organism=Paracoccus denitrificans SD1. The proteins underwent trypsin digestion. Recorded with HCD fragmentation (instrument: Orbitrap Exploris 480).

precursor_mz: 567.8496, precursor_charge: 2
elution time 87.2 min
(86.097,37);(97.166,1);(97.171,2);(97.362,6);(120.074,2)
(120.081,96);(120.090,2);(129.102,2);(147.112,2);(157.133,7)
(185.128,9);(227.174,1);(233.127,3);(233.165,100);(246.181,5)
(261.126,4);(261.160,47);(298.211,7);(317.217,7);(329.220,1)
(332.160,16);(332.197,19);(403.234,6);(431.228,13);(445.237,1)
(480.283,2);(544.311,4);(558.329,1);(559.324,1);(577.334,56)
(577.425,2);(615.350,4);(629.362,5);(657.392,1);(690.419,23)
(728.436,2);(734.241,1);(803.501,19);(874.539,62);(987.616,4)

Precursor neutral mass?
1133.685 Da, from (m/z − 1.00728) × 2.

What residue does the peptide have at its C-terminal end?
Lysine, written K.

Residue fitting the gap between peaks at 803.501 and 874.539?
The gap amounts to 71.038; the matching residue is alanine (A) at residue mass 71.037.

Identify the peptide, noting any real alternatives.
FLALLPYAVK
Assignment confidence: 99%

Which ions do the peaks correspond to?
[(147.112, "y1"), (246.181, "y2"), (317.217, "y3"), (480.283, "y4"), (577.334, "y5"), (690.419, "y6"), (803.501, "y7"), (874.539, "y8"), (987.616, "y9"), (261.160, "b2"), (332.197, "b3"), (129.102, "y1-H2O"), (233.165, "a2"), (157.133, "internal LA-CO"), (185.128, "internal LA"), (227.174, "internal LL"), (298.211, "internal LAL"), (332.160, "internal PYA"), (431.228, "internal PYAV"), (86.097, "immonium L/I"), (120.081, "immonium F")]